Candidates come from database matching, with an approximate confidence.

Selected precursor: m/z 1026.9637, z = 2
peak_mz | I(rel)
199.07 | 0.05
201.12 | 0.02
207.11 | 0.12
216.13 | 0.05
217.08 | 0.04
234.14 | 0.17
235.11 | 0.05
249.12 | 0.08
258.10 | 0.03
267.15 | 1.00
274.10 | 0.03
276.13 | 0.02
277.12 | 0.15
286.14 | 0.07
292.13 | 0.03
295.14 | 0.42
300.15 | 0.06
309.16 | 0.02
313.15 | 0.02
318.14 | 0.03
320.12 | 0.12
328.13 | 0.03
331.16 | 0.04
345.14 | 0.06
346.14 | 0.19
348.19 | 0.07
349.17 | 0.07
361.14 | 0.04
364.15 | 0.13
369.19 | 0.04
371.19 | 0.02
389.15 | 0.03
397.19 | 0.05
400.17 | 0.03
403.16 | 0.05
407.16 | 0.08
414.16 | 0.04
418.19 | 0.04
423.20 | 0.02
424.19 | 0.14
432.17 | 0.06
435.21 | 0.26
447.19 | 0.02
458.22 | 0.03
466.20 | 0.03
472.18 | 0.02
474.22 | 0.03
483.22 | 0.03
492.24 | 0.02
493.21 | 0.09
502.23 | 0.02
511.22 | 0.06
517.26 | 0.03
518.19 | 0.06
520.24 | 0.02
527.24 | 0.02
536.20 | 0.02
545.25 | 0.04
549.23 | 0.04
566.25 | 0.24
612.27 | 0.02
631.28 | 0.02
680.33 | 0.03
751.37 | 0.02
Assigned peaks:
234.14: y2
348.19: y3
295.14: b2
424.19: b3
511.22: b4
216.13: y2-H2O
331.16: y3-NH3
418.19: y4-NH3
549.23: y5-NH3
407.16: b3-NH3
493.21: b4-H2O
267.15: a2
199.07: Q(deam)S-H2O internal
201.12: LS internal
207.11: SF-CO internal
217.08: Q(deam)S internal
235.11: SF internal
249.12: FQ(deam)-CO internal
274.10: SAD internal
277.12: FQ(deam) internal
286.14: GDL internal
292.13: SFG internal
320.12: FGD internal
345.14: SADA internal
346.14: FQ(deam)S-H2O internal
361.14: SSAD internal
364.15: FQ(deam)S internal
371.19: ADAI internal
ID: FFQ(deam)SFGDLSSADAIMSNSK
Est. probability: 0.55

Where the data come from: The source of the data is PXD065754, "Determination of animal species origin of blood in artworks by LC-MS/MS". Sample details: extract: tryptic peptide digest. The protease used was trypsin. The experiment used timsTOF HT as its mass spectrometer.